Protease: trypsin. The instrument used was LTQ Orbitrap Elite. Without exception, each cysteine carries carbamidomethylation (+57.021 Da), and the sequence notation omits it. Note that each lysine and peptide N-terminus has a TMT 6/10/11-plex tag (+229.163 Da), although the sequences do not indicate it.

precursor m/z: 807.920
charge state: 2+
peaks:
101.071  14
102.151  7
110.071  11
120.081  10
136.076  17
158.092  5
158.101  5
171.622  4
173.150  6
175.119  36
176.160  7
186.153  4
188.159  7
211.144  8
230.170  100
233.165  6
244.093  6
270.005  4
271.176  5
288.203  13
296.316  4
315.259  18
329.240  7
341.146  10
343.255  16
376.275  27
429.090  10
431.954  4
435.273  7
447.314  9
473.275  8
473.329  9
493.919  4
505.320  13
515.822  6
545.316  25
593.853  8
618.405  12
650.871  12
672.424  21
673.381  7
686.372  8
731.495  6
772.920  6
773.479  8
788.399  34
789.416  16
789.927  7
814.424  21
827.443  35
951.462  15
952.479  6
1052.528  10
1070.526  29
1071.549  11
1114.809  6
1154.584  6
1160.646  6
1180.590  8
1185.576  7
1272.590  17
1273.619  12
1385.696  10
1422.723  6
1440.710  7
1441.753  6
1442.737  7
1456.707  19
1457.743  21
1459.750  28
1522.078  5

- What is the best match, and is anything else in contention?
  1) LSDQDYTQFIR: 99%

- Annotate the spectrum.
  101.071 is immonium Q, 120.081 is immonium F, 136.076 is immonium Y, 158.092 is y1-NH3, 175.119 is y1, 230.170 is tag ion, 271.176 is y2-NH3, 288.203 is y2, 315.259 is a1, 343.255 is b1, 435.273 is y3, 545.316 is b3, 673.381 is b4, 788.399 is b5, 827.443 is y6, 951.462 is b6, 1052.528 is b7, 1070.526 is y8, 1180.590 is b8, 1185.576 is y9, 1272.590 is y10, 1422.723 is b10-H2O, 1440.710 is b10

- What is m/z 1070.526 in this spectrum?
  The ion at m/z 1070.526 is y8, corresponding to the last 8 residues (QDYTQFIR), charge 1+.